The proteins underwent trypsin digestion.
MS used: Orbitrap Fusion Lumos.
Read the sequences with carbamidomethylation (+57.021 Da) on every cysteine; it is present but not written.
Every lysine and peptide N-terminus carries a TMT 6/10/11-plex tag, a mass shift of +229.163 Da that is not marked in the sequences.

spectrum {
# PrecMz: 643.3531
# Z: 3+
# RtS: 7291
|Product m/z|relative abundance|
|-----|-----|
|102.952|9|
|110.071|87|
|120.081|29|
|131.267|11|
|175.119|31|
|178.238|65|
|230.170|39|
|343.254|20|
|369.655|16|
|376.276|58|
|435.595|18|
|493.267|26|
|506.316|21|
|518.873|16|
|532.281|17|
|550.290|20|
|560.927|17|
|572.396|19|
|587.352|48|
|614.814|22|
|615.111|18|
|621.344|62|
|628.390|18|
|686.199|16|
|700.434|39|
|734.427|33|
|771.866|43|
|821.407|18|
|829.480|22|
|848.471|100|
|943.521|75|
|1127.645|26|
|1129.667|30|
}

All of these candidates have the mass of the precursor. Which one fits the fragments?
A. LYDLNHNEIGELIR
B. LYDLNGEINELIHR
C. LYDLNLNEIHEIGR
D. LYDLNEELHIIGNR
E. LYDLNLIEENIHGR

(A)
The number of matched b and y ions is 13 for A, 6 for B, 6 for C, 6 for D and 6 for E.

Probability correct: 99%
Identified fragments: 175.119: y1, 587.352: y5, 700.434: y6, 829.480: y7, 943.521: y8, 343.254: b1, 506.316: b2, 621.344: b3, 734.427: b4, 848.471: b5, 493.267: b6^2, 550.290: b7^2, 614.814: b8^2, 532.281: y9-17^2, 110.071: immonium H, 230.170: tag ion